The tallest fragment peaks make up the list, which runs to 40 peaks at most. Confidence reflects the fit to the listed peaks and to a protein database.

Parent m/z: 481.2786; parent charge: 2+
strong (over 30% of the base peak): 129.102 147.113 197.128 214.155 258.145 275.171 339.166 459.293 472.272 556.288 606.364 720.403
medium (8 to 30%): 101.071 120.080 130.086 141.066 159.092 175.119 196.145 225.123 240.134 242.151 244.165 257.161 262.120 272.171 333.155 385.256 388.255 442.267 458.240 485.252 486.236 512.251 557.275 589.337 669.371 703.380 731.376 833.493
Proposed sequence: QLNFAIQK
Certainty: 99%
Elemental formula: C44H72N12O12
Mass error: +3.5 ppm
Backbone bonds with an ion: 7 of 7
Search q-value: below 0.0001
Measured neutral mass: 960.543 Da
Matched peaks:
- a1, 101.071
- immonium F, 120.080
- y1-H2O, 129.102
- y1-NH3, 130.086
- y1, 147.113
- a2, 214.155
- b2-NH3, 225.123
- b2, 242.151
- y2-H2O, 257.161
- y2-NH3, 258.145
- int NF, 262.120
- y2, 275.171
- int NFA, 333.155
- b3-NH3, 339.166
- y3, 388.255
- y4-NH3, 442.267
- y4, 459.293
- prec-H2O++, 472.272
- b4-H2O, 485.252
- b4-NH3, 486.236
- b5-H2O, 556.288
- b5-NH3, 557.275
- y5-NH3, 589.337
- y5, 606.364
- b6-H2O, 669.371
- y6-NH3, 703.380
- y6, 720.403
- y7, 833.493

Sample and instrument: Species in the dataset: Cellulophaga lytica and Pseudosulfitobacter pseudonitzschiae. Experimental condition: material: cells from agar colonies; medium: RMAR agar (1.2% agar). Peptides were produced with trypsin as the protease. Fragment spectra were generated by HCD and measured on Orbitrap Exploris 480.